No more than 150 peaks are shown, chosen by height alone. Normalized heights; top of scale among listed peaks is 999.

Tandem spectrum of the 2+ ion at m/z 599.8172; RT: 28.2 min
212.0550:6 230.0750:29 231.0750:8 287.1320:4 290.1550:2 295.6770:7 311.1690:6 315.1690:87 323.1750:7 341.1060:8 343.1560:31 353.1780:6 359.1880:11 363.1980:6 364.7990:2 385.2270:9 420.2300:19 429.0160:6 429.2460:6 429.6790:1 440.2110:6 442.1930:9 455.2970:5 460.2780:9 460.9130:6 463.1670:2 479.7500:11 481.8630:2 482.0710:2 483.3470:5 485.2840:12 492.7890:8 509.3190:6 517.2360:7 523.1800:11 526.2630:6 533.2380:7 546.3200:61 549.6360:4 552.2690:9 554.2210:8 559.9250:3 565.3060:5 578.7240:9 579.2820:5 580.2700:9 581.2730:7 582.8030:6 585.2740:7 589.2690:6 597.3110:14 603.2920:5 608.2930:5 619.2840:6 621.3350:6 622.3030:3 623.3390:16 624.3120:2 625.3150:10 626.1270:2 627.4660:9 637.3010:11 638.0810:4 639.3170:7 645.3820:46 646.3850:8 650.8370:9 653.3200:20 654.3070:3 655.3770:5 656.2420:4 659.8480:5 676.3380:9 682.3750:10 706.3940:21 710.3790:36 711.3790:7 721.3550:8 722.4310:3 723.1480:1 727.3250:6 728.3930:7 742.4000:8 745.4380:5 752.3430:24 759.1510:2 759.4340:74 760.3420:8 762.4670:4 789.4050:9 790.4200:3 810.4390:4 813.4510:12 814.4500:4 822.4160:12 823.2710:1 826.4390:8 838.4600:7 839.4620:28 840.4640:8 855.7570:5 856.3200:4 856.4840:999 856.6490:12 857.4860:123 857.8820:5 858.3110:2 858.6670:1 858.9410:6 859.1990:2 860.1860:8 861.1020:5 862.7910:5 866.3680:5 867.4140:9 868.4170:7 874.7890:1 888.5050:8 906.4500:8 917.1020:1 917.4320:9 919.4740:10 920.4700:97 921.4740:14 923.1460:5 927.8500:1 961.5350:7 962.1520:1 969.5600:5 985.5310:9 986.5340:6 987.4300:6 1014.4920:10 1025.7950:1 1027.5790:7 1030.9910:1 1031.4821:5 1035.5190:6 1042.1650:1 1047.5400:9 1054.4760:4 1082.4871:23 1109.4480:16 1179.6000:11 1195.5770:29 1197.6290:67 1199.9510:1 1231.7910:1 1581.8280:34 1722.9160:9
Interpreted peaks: 546.3200 = y5 | 645.3820 = y6 | 759.4340 = y7 | 856.4840 = y8 | 969.5600 = y9 | 485.2840 = y9^2 | 230.0750 = b3 | 343.1560 = b4 | 440.2110 = b5 | 653.3200 = b7 | 742.4000 = y7-NH3 | 838.4600 = y8-H2O | 839.4620 = y8-NH3 | 420.2300 = y8-NH3^2 | 1035.5190 = b11-NH3 | 287.1320 = internal-SQA | 311.1690 = internal-PNV | 646.3850 = y6 iso1 | 840.4640 = y8-NH3 iso1 | 857.4860 = y8 iso1
Candidate peptides:
* DGGLPNVSQALK [90%]
PTMs: none | Molecular formula: C51H87N15O18 | Calculated monoisotopic mass: 1197.6354 Da | Precursor mass error: -12.9 ppm | Bonds covered: 5 of 11 | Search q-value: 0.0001 | Protein match: Pru domain-containing protein (PDIGIT_LOCUS1942, A0A9W4U5U0) | Species: Periconia digitata | Order not shown by the fragments: D1-G3, S8-K12

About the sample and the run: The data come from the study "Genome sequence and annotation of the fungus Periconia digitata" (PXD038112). Sample: Periconia digitata. Recorded for this sample: strain: Y3 (CNCM I-4278); material: mycelium. Proteolysis was carried out with trypsin. MS used: timsTOF Pro.